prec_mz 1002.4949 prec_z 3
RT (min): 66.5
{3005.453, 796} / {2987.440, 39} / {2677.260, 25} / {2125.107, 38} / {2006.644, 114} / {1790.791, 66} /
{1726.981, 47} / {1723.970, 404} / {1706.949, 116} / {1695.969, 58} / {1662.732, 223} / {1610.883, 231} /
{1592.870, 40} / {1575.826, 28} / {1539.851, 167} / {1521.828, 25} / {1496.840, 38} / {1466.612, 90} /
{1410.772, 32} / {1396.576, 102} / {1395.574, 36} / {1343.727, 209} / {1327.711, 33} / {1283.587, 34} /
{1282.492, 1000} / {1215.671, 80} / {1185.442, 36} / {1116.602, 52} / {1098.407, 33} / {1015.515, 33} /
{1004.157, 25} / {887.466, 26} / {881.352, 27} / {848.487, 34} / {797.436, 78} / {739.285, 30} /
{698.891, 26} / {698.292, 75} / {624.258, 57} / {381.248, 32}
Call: LSKPATLNQYVQPVALPSGC[Carbamidomethyl]AADGTMC[Carbamidomethyl]R [90%]
Calculated monoisotopic mass: 3004.4569 Da; Error: +2.0 ppm; Intensity explained: 87%; Cleavages seen: 12 of 27; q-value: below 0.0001; Precursor neutral mass: 3004.463 Da; Stretches of unproven order: L1-K3, P4-Y10, P13-V14, G19-C20, G24-R28
Assignments:
{3005.453, 796} [precursor] / {2987.440, 39} [?] / {2677.260, 25} [y25] / {2125.107, 38} [b20] / {2006.644, 114} [?] / {1790.791, 66} [y17] /
{1726.981, 47} [?] / {1723.970, 404} [b16] / {1706.949, 116} [b16-NH3] / {1695.969, 58} [a16] / {1662.732, 223} [y16] / {1610.883, 231} [b15] /
{1592.870, 40} [b15-H2O] / {1575.826, 28} [?] / {1539.851, 167} [b14] / {1521.828, 25} [b14-H2O] / {1496.840, 38} [?] / {1466.612, 90} [y14] /
{1410.772, 32} [?] / {1396.576, 102} [?] / {1395.574, 36} [y13] / {1343.727, 209} [b12] / {1327.711, 33} [?] / {1283.587, 34} [?] /
{1282.492, 1000} [y12] / {1215.671, 80} [b11] / {1185.442, 36} [y11] / {1116.602, 52} [b10] / {1098.407, 33} [y10] / {1015.515, 33} [?] /
{1004.157, 25} [?] / {887.466, 26} [?] / {881.352, 27} [y8] / {848.487, 34} [?] / {797.436, 78} [b15-NH3²⁺] / {739.285, 30} [y6] /
{698.891, 26} [?] / {698.292, 75} [y13²⁺] / {624.258, 57} [y5] / {381.248, 32} [int PVAL]

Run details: Enzymatic digestion was performed using trypsin. Which instrument? timsTOF Pro.